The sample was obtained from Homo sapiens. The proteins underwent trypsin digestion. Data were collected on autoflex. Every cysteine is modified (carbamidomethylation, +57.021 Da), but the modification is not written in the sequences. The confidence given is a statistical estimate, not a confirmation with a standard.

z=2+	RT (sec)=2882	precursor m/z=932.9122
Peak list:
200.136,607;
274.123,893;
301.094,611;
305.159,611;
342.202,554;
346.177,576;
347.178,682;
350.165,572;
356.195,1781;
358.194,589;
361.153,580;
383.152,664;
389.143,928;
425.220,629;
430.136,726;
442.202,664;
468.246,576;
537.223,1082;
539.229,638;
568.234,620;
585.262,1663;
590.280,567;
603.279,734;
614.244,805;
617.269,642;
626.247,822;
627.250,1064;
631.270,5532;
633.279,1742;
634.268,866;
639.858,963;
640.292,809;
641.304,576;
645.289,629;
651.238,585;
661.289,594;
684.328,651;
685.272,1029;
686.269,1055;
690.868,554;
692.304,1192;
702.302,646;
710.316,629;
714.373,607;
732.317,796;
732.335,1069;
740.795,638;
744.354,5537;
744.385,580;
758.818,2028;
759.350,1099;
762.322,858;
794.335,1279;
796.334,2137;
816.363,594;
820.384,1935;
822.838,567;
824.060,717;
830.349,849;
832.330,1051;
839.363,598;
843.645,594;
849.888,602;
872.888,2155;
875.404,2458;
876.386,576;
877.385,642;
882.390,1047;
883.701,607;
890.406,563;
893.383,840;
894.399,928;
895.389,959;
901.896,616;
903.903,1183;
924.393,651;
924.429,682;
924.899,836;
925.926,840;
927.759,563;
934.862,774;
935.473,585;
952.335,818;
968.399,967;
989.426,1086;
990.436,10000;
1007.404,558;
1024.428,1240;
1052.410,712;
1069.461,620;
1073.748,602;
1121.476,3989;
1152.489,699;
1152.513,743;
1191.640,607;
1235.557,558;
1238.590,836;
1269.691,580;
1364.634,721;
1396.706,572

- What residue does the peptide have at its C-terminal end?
  Lysine [K].

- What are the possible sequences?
  LCDLEIMPSSEAADGEK
Posterior probability: 0.99
Next best: none

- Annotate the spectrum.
  274.123 = b2, 361.153 = a3, 389.143 = b3, 590.280 = y6, 603.279 = a5, 631.270 = b5, 702.302 = y7-NH3, 744.354 = b6, 875.404 = b7, 876.386 = y16 2+, 893.383 = y9, 924.393 = precursor-NH3 2+, 924.899 = precursor-NH3 2+ 13C, 990.436 = y10, 1121.476 = y11

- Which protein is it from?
  GRIP and coiled-coil domain-containing protein 1 (GCC1, Q96CN9), residues 459 to 475.